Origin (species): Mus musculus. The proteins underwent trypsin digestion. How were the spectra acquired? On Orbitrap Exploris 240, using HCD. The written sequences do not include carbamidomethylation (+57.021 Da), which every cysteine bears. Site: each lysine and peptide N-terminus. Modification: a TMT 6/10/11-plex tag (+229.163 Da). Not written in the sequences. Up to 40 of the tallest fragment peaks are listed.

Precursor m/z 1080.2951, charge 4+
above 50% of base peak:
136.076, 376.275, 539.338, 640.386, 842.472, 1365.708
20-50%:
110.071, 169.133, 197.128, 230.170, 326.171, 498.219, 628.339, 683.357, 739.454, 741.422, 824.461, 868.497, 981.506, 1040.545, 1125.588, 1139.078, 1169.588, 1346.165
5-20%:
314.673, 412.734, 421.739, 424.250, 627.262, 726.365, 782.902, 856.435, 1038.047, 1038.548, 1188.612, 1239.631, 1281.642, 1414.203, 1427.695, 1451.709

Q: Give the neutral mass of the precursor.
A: 4317.151 Da, found by subtracting 1.00728 from the m/z and multiplying the difference by 4.

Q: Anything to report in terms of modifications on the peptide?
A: None to report.

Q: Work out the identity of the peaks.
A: {"376.275": "y1", "539.338": "y2", "640.386": "y3", "739.454": "y4", "868.497": "y5", "1040.545": "y7", "1169.588": "y8", "1365.708": "y10", "683.357": "y10²⁺", "424.250": "b2", "628.339": "b4", "314.673": "b4²⁺", "741.422": "b5", "842.472": "b6", "421.739": "b6²⁺", "1125.588": "b9", "1239.631": "b11", "1451.709": "b13", "726.365": "b13²⁺", "782.902": "b14²⁺", "856.435": "b15²⁺", "981.506": "b17²⁺", "1038.047": "b18²⁺", "1139.078": "b20²⁺", "1188.612": "b21²⁺", "1281.642": "b23²⁺", "1346.165": "b24²⁺", "1427.695": "b25²⁺", "824.461": "b6-H2O", "412.734": "b6-H2O²⁺", "169.133": "int(VP-CO)", "197.128": "int(VP)", "326.171": "int(PDI)", "498.219": "int(PVEGD)", "627.262": "int(PVEGDE)", "110.071": "imm. H", "136.076": "imm. Y", "230.170": "intact tag", "1038.548": "b18²⁺ M+1"}

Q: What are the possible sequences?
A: GHGFITPADGGPDIFLHISDVEGEYVPVEGDEVTYK
Probability: 99%
Alternative assignments: none close

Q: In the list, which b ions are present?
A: b2, b4, b5, b6, b9, b11, b13, b14, b15, b17, b18, b20, b21, b23, b24 and b25.

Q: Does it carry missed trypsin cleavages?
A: None.

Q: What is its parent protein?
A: Calcium-regulated heat stable protein 1 (Carhsp1, Q9CR86), residues 76 to 111.

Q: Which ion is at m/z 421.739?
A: Assignment for m/z 421.739: b6²⁺, i.e. the first 6 residues (GHGFIT), charge 2+.